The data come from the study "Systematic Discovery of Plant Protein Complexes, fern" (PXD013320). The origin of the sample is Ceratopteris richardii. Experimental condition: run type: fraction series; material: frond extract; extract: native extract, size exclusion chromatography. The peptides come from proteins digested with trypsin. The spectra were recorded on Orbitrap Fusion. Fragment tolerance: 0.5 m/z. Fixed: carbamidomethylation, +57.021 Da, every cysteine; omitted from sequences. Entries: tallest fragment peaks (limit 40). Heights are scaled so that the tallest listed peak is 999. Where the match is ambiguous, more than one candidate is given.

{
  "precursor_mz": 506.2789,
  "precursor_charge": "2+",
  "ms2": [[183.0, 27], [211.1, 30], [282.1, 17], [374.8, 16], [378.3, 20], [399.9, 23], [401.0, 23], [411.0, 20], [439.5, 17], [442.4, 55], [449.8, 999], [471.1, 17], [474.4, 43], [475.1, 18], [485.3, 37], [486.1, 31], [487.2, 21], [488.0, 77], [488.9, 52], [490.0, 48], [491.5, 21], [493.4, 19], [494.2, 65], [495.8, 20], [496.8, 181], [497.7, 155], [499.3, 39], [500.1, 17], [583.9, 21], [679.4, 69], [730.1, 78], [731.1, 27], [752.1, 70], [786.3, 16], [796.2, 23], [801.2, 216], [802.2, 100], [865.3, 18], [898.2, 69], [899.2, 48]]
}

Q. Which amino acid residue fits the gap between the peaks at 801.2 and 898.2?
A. They sit 97.0 apart, and that matches proline (P) (residue mass 97.1).

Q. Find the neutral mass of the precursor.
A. By the relation M = (m/z − 1.00728) × 2, M is 1010.543 Da.

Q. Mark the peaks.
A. 449.8 = y8^2; 801.2 = y7; 496.8 = prec-H2O^2; 802.2 = y7 isotope; 730.1 = y6; 898.2 = y8; 899.2 = y8 isotope; 211.1 = b2; 183.0 = a2; 731.1 = y6 isotope; 865.3 = b8

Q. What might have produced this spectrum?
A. LPAGTYVYK
Certainty: 0.90

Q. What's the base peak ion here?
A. m/z 449.8 is identified as y8^2, representing the last 8 residues (PAGTYVYK), charge 2+.